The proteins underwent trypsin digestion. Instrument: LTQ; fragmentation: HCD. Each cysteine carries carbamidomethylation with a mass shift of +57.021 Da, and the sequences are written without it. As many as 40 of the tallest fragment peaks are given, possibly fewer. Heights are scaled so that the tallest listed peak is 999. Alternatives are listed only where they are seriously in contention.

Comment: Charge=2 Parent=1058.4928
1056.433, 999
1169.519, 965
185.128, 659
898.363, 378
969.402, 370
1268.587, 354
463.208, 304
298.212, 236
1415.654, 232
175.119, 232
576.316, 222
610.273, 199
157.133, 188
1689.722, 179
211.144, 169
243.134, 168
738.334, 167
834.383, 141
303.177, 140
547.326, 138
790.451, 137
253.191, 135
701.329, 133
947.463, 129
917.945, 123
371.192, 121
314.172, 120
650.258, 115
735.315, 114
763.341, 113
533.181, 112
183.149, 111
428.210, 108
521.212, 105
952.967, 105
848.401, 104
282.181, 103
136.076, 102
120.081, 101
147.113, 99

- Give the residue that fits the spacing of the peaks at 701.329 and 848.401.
  Gap of 147.072 observed, consistent with residue mass 147.068 for phenylalanine (F).

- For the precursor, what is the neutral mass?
  Neutral mass = 2 × (m/z − 1.00728) = 2114.971 Da.

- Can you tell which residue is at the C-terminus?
  Arginine, symbol R.

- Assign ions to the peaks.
  175.119 -> y1, 303.177 -> y2, 463.208 -> y3, 610.273 -> y4, 738.334 -> y5, 898.363 -> y6, 969.402 -> y7, 1056.433 -> y8, 1169.519 -> y9, 1268.587 -> y10, 1415.654 -> y11, 1689.722 -> y14, 185.128 -> b2, 298.212 -> b3, 701.329 -> b7, 848.401 -> b8, 947.463 -> b9, 157.133 -> a2, 243.134 -> internal IE, 314.172 -> internal AIE, 371.192 -> internal AIEG, 120.081 -> imm F

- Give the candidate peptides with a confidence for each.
  IAIEGGCFVLSACQFCQR
Chance of being right: 99%

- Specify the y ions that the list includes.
  y1, y2, y3, y4, y5, y6, y7, y8, y9, y10, y11 and y14.

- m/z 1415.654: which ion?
  m/z 1415.654 is assigned as y11, that is, the last 11 residues (FVLSACQFCQR), charge 1+.